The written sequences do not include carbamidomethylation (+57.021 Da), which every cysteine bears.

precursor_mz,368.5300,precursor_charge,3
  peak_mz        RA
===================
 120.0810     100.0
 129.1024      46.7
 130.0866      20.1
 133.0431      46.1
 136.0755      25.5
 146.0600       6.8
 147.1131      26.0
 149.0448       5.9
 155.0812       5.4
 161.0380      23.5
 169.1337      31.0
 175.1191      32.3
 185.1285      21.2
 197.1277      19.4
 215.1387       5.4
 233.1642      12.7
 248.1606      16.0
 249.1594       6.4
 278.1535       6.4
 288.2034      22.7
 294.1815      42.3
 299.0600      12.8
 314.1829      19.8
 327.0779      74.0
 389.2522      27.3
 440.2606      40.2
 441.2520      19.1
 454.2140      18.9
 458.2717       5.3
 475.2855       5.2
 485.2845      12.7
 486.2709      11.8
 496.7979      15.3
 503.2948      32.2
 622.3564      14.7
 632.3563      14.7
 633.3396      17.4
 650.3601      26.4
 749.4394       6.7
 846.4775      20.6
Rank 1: CPPVFNTLR
Match confidence: high, 90%
Modified residues: only the fixed ones
Formula: C49H78N14O13S
Error: +8.0 ppm
Bonds covered: 7 of 8
Protein's organism: Homo sapiens
Observed mass: 1102.568 Da
Residues the ladder does not order: C1-P2
Marked peaks: y1 at 175.1191, y2 at 288.2034, y3 at 389.2522, y4 at 503.2948, y5 at 650.3601, y6 at 749.4394, y7 at 846.4775, b4 at 454.2140, y4-H2O at 485.2845, y4-NH3 at 486.2709, y5-H2O at 632.3563, y5-NH3 at 633.3396, a1 at 133.0431, internal PV-CO at 169.1337, internal PV at 197.1277, internal TL at 215.1387, internal PPV at 294.1815, internal PPVF at 441.2520, F immonium at 120.0810

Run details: The biological material was derived from Homo sapiens. Peptides were fragmented with HCD.